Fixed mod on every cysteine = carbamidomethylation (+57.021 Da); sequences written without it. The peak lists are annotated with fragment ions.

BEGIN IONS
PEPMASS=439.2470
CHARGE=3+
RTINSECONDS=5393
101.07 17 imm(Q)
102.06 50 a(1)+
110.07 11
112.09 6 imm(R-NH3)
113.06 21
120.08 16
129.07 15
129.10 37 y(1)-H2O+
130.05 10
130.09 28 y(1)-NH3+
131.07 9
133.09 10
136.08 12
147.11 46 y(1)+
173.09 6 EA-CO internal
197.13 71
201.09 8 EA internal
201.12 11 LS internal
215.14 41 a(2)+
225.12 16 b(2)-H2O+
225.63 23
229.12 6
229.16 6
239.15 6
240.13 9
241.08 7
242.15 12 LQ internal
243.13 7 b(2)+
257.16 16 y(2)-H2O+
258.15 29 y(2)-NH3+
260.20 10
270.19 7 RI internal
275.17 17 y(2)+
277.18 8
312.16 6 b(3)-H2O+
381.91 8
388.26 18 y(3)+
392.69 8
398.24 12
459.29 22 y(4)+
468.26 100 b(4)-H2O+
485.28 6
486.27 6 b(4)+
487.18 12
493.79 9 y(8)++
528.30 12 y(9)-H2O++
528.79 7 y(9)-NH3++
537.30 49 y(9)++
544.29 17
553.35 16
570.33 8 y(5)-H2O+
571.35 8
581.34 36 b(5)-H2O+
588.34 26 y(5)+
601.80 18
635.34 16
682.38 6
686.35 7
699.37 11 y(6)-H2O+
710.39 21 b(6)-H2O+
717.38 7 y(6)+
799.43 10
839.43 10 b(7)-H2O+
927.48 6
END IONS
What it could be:
#1 ELSRIEEALQK, probability 99%
Mods: none; Monoisotopic mass: 1314.7143 Da; Explained intensity: 64%; Bond coverage: 9 of 10; From protein: Intermembrane lipid transfer protein VPS13C (VPS13C, Q709C8); Location: 114-124; Protein's organism: Homo sapiens; Residues the ladder does not order: E1-L2

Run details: Sample source (organism): Homo sapiens. The protease here was trypsin. Fragmentation was carried out by HCD.